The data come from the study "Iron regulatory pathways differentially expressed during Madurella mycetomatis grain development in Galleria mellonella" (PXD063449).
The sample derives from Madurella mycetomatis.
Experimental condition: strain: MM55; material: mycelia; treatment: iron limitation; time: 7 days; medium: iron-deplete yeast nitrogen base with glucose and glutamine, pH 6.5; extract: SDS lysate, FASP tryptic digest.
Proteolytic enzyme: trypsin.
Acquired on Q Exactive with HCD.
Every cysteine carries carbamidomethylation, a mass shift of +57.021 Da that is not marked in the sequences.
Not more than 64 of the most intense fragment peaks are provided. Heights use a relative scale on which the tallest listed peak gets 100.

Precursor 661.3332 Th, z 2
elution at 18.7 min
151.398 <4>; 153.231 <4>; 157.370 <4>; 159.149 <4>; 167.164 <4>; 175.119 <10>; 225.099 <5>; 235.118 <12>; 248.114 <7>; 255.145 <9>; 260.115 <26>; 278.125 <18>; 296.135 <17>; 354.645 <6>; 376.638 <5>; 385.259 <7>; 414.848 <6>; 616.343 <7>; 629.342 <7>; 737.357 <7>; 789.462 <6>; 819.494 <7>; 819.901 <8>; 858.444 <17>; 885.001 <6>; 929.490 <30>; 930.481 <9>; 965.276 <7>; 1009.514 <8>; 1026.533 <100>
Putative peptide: ASHPAGANSGSLPR - 0.90
Modifications: none | Mass error: -1.2 ppm | From protein: Uncharacterized protein (MMYC01_210633, A0A175VND8) | Taxon: Madurella mycetomatis
Ions assigned: 1026.53 -> y11; 929.49 -> y10; 278.13 -> b3-H2O; 296.14 -> b3; 858.44 -> y9; 235.12 -> int HP; 175.12 -> y1; 255.15 -> y2-NH3; 1009.51 -> y11-NH3; 616.34 -> y6; 385.26 -> y3; 225.10 -> int SH